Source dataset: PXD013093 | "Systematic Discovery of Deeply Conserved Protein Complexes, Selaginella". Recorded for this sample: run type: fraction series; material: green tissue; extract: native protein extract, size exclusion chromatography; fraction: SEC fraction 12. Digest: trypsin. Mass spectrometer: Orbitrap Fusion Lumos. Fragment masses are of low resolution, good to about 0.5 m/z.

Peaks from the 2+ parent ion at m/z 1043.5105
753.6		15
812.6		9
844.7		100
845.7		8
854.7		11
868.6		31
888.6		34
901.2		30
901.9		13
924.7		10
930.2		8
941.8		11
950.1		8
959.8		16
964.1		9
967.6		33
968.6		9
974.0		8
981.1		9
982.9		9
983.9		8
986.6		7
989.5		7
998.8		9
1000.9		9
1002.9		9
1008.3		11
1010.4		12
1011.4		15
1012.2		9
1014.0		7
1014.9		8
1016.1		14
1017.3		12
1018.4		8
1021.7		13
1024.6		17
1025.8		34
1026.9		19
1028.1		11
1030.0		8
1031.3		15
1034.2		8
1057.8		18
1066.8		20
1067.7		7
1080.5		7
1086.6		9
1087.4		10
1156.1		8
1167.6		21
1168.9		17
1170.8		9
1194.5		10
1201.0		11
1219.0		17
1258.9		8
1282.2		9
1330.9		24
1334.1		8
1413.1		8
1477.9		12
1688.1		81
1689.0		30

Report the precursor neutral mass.
2085.006 Da, which is the difference m/z − 1.00728 multiplied by 2.

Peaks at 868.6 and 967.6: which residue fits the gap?
Here the gap is 99.0, a match for valine (V) with its residue mass of 99.1.

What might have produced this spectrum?
LTALPLM[Oxidation]YTVVDFDNSDR
Certainty: 0.99
Alternatives: none

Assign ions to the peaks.
844.7: y14(2+)
1688.1: y14
967.6: y8
868.6: y7
901.2: y15(2+)
1689.0: y14 13C
1330.9: y11
1167.6: y10
1066.8: y9
1219.0: b11
753.6: y6
1477.9: y12
1201.0: b11-H2O
968.6: y8 13C
1334.1: b12
1067.7: y9 13C

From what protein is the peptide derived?
Amine oxidase domain-containing protein (SELMODRAFT_74261, D8QPG6), residues 161 to 178 (shared; other genes: 1).

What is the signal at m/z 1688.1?
The identity of the m/z 1688.1 peak is y14: the last 14 residues (PLMYTVVDFDNSDR), charge 1+.

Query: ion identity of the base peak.
Peak m/z 844.7 -> y14(2+): the last 14 residues (PLMYTVVDFDNSDR), charge 2+.

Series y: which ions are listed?
y6, y7, y8, y9, y10, y11, y12, y14 and y15.